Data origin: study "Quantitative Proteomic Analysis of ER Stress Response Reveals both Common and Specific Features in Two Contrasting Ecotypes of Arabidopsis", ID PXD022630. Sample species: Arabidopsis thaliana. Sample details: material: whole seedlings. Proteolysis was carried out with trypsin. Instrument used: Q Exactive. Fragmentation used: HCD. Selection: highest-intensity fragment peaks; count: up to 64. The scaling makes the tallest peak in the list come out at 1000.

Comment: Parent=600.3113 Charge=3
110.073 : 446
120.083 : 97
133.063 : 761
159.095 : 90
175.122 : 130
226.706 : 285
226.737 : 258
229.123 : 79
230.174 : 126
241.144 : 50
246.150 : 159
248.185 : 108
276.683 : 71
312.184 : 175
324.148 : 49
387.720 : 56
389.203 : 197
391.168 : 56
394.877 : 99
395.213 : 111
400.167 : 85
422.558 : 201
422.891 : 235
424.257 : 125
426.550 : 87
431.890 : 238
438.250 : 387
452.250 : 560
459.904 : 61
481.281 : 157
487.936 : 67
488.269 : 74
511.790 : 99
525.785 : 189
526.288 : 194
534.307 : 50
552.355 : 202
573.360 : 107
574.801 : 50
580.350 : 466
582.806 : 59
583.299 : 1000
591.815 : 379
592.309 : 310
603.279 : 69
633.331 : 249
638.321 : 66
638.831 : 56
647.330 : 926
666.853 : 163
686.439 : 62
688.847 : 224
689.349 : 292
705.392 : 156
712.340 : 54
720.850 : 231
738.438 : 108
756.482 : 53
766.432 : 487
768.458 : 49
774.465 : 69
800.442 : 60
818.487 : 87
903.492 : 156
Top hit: [+229.1629]-GHGVWHFDQM[+15.9949]LLN
Probability correct: 99%
Other candidates: none
Modifications: a TMT 6/10/11-plex tag on the N-terminus and oxidation on M10
Formula: C79[13C]4H120N21[15N]O21S
Theoretical neutral mass: 1797.8824 Da
Bonds covered: 11 of 12
Measured neutral mass: 1797.912 Da
Stretches of unproven order: G1-H2
Peak identities: H immonium at 110.073 | F immonium at 120.083 | y1 at 133.063 | W immonium at 159.095 | y2-NH3 at 229.123 | whole tag at 230.174 | b3(2+) at 241.144 | y2 at 246.150 | internal WH at 324.148 | internal FDQ at 391.168 | internal HFD at 400.167 | b2 at 424.257 | b6(2+) at 452.250 | b3 at 481.281 | y4-H2O at 488.269 | b7(2+) at 525.785 | b7(2+) iso1 at 526.288 | a4 at 552.355 | b4 at 580.350 | b8(2+) at 583.299 | b9-H2O(2+) at 638.321 | b9-H2O(2+) iso1 at 638.831 | b9(2+) at 647.330 | b10-NH3(2+) at 712.340 | b10(2+) at 720.850 | a5 at 738.438 | b5 at 766.432 | b6 at 903.492